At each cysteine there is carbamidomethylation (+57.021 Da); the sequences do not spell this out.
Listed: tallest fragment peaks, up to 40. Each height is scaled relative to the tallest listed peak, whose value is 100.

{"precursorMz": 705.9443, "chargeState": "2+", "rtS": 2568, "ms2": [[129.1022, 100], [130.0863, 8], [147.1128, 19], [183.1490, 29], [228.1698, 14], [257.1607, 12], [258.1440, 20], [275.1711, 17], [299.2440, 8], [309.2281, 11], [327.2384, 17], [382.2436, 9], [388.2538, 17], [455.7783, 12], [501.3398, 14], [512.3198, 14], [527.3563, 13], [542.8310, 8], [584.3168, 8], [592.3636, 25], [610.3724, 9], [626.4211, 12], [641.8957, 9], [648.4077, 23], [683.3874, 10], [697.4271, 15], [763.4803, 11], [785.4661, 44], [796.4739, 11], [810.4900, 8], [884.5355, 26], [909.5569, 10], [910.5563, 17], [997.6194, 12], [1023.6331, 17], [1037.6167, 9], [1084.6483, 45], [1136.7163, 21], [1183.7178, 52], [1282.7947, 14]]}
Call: KVVSLVHFLLQK
Confidence in the match: 99%
PTMs: none
Chemical formula: C68H115N17O15
Theoretical neutral mass: 1409.8759 Da
Intensity explained: 88%
Bonds covered: 11 of 11
Precursor neutral mass: 1409.874 Da
Explained peaks:
* 129.10 = y1-H2O
* 130.09 = y1-NH3
* 147.11 = y1
* 228.17 = b2
* 257.16 = y2-H2O
* 258.14 = y2-NH3
* 275.17 = y2
* 299.24 = a3
* 309.23 = b3-H2O
* 327.24 = b3
* 382.24 = b7^2+
* 388.25 = y3
* 455.78 = b8^2+
* 501.34 = y4
* 512.32 = b9^2+
* 527.36 = b5
* 542.83 = y9^2+
* 592.36 = y10^2+
* 626.42 = b6
* 641.90 = y11^2+
* 648.41 = y5
* 697.43 = prec-NH3^2+
* 763.48 = b7
* 785.47 = y6
* 884.54 = y7
* 910.56 = b8
* 997.62 = y8
* 1023.63 = b9
* 1084.65 = y9
* 1136.72 = b10
* 1183.72 = y10
* 1282.79 = y11

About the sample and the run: Sample details: run type: standard. Note that fragmentation was by HCD. These are synthetic peptides, not a digest.